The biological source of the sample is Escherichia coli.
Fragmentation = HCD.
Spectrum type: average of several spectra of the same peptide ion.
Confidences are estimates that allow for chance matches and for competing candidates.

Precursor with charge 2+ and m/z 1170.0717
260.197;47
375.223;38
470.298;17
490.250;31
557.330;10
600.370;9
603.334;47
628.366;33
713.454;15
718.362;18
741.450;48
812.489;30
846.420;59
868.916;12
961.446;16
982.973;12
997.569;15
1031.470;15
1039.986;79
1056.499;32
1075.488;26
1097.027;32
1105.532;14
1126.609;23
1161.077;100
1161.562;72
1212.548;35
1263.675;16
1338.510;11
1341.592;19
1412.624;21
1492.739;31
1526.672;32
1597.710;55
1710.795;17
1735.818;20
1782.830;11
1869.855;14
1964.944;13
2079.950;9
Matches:
1. KVLESAIAN[+0.9840]AEHNDGADIDDLK, high
Intensity explained: 72%; Bond coverage: 18 of 21; From protein: Large ribosomal subunit protein uL22 (rplV, P61175); Location: 49-70; Residues whose order the peaks leave open: K1-V2, L3-E4, G15-A16
Labelled peaks:
260.197,y2
375.223,y3
490.250,y4
603.334,y5
718.362,y6
846.420,y8
961.446,y9
1075.488,y10
1212.548,y11
1341.592,y12
1412.624,y13
1782.830,y17
1869.855,y18
1056.499,y20^2+
470.298,b4
557.330,b5
628.366,b6
741.450,b7
812.489,b8
868.916,b17^2+
982.973,b19^2+
2079.950,b20
1097.027,b21^2+
1031.470,b20-H2O^2+
600.370,a6
713.454,a7
1161.077,p-H2O^2+
1161.562,p-NH3^2+